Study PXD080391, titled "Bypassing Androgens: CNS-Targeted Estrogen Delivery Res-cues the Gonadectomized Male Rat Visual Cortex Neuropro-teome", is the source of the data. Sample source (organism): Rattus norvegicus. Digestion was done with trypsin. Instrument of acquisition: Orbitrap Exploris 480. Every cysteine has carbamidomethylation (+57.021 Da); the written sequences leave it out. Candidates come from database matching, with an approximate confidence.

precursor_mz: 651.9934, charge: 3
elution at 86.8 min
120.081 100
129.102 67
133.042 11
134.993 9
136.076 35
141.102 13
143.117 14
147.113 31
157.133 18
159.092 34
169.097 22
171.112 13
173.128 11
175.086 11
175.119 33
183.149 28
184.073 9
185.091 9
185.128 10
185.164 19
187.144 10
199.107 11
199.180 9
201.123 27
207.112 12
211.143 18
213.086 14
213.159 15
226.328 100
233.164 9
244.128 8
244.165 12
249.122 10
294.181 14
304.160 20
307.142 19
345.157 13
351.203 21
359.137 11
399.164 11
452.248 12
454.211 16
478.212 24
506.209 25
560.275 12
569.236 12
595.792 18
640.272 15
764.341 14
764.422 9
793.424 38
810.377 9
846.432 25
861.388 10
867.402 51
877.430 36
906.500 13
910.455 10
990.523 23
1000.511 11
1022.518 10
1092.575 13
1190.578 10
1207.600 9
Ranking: {"N(+0.98)LDKEYLPIGGLADFCK": "95%"}
Modified residues: deamidation on N1
Assigned peaks: 120.081 Imm-F | 129.102 y1-H2O | 133.042 Imm-C(cam) | 136.076 Imm-Y | 147.113 y1 | 201.123 a2 | 307.142 y2 | 454.211 y3 | 569.236 y4 | 640.272 y5 | 764.341 b6 | 810.377 y7 | 867.402 y8 | 877.430 b7